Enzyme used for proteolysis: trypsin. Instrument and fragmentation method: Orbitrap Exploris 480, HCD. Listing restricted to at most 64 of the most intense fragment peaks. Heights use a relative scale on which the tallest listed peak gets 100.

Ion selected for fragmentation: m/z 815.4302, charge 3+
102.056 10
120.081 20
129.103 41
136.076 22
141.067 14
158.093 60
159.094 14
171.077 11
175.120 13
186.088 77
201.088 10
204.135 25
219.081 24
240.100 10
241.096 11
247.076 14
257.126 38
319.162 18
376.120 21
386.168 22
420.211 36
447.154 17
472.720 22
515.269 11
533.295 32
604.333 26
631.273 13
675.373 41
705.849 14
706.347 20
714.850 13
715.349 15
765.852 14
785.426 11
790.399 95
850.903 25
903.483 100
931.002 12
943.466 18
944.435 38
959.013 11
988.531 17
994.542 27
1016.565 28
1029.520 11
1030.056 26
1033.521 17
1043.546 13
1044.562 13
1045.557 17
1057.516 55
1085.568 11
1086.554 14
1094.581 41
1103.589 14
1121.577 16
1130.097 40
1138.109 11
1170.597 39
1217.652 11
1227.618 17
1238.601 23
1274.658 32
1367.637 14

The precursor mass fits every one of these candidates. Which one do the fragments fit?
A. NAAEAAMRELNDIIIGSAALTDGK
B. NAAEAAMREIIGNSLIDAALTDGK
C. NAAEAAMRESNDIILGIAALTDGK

B fits best. Matching the b and y ions to the spectrum gives 17 for A, 26 for B and 16 for C.

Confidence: 90%
Peak assignments:
102.056 imm(E)
129.103 y_1-18
158.093 a_2
186.088 b_2
201.088 AE internal
204.135 y_2
240.100 b_3-17
257.126 b_3
319.162 y_3
386.168 b_4
420.211 y_4
472.720 b_9^2
533.295 y_5
604.333 y_6
675.373 y_7
705.849 b_14-18^2
706.347 b_14-17^2
714.850 b_14^2
715.349 b_14^2 13C
790.399 y_8
903.483 y_9
944.435 b_9
959.013 y_18^2
994.542 y_19^2
1016.565 y_10
1029.520 a_10
1030.056 y_20^2
1057.516 b_10
1094.581 y_21^2
1103.589 y_11
1121.577 y_22-17^2
1130.097 y_22^2
1170.597 b_11
1217.652 y_12
1227.618 b_12
1274.658 y_13